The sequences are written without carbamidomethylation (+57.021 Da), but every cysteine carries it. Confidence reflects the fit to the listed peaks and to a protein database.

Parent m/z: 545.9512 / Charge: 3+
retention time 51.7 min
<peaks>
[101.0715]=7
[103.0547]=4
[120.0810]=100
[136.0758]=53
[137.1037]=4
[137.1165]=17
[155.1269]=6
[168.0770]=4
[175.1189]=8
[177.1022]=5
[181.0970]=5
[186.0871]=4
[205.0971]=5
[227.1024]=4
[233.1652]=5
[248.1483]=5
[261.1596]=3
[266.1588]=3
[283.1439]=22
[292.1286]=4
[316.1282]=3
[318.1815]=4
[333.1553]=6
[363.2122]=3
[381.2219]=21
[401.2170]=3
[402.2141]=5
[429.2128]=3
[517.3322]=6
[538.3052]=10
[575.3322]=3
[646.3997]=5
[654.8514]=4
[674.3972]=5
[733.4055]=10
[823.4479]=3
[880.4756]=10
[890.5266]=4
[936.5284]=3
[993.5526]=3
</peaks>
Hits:
  FYQGFLFSEK[Label:13C(6)15N(2)]PEK[Label:13C(6)15N(2)], 0.99
Chemical formula: C67[13C]12H110N12[15N]4O21; Theoretical neutral mass: 1634.8315 Da; Intensity explained: 79%; Cleavages seen: 6 of 12; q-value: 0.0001; From protein: DNA-dependent protein kinase catalytic subunit (PRKDC, P78527); Residues: 1961-1973; Organism: Homo sapiens
Peak identities:
- 101.0715: immonium Q
- 120.0810: immonium F
- 136.0758: immonium Y
- 137.1165: y1-H2O
- 155.1269: y1
- 177.1022: internal-GF-CO
- 186.0871: internal-QG
- 205.0971: internal-GF
- 227.1024: internal-PE
- 233.1652: internal-FL-CO
- 261.1596: internal-FL
- 266.1588: y2-H2O
- 283.1439: a2
- 292.1286: internal-YQ
- 318.1815: internal-GFL
- 333.1553: internal-QGF
- 363.2122: y3-H2O
- 381.2219: y3
- 517.3322: y4
- 733.4055: y6
- 880.4756: y7
- 993.5526: y8

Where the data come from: In terms of species, the sample is from Homo sapiens. Sample details: strain: HEK293T; material: nuclear extract pull-down; extract: mononucleosome pull-down, in-gel digest; bait: H2AK119ub1 mononucleosome and unmodified H2A mononucleosome mixed. The proteins had been digested by trypsin. The measurements used Q Exactive as the mass spectrometer and HCD for fragmentation.